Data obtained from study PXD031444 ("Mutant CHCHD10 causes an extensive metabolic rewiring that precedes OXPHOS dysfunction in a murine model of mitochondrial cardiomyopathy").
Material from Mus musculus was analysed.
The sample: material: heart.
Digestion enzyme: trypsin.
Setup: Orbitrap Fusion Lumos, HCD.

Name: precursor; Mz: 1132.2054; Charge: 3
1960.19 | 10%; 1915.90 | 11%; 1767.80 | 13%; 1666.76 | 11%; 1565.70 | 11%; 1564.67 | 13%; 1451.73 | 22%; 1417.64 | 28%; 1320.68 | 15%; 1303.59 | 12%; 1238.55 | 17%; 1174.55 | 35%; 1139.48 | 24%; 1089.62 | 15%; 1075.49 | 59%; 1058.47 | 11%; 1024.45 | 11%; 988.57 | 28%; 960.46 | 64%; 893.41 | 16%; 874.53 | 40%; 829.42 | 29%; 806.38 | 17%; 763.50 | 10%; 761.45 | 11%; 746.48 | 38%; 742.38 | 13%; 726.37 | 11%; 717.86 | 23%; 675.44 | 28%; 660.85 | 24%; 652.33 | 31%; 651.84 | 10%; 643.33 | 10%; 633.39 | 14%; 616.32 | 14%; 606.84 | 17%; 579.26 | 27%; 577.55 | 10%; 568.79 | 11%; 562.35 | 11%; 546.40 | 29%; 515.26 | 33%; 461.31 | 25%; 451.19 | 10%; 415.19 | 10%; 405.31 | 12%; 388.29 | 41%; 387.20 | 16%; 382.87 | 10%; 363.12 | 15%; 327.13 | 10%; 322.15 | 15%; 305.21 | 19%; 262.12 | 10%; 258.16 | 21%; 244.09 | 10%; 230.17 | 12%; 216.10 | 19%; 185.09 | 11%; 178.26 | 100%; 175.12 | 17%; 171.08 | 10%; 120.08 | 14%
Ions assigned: 175.12 is y1, 322.15 is y2, 451.19 is y3, 579.26 is y4, 806.38 is y6, 893.41 is y7, 1024.45 is y8, 1139.48 is y9, 1238.55 is y10, 546.40 is b2, 675.44 is b3, 746.48 is b4, 874.53 is b5, 988.57 is b6, 1089.62 is b7, 1320.68 is b9, 660.85 is b9++, 1451.73 is b10, 726.37 is b10++, 258.16 is y2-CH4SO, 387.20 is y3-CH4SO, 515.26 is y4-CH4SO, 742.38 is y6-CH4SO, 829.42 is y7-CH4SO, 960.46 is y8-CH4SO, 1075.49 is y9-CH4SO, 1174.55 is y10-CH4SO, 1303.59 is y11-CH4SO, 1417.64 is y12-CH4SO, 616.32 is b8-H2O++, 651.84 is b9-H2O++, 652.33 is b9-NH3++, 717.86 is b10-NH3++, 363.12 is int(C[+57.0215]AM), 415.19 is int(AQNT), 633.39 is int(K[+304.2071]EA), 761.45 is int(K[+304.2071]EAQ), 120.08 is imm. F, 305.21 is tag ion
Candidates: {"LK[+304.2071]EAQNTC[+57.0215]AMLTTFNEVDMSNIQEM[+15.9949]R": "99%"}
PTMs: a TMTpro tag on K2, carbamidomethylation on C8 and oxidation on M25
Chemical formula: C134[13C]7H233N37[15N]2O49S4
Theoretical neutral mass: 3393.5998 Da
Error: -1.6 ppm
Intensity explained: 68%
Bond coverage: 17 of 25
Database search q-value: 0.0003
Measured neutral mass: 3393.594 Da
Order taken from the database: L1-K2, C8-A9, L11-E16, N21-I22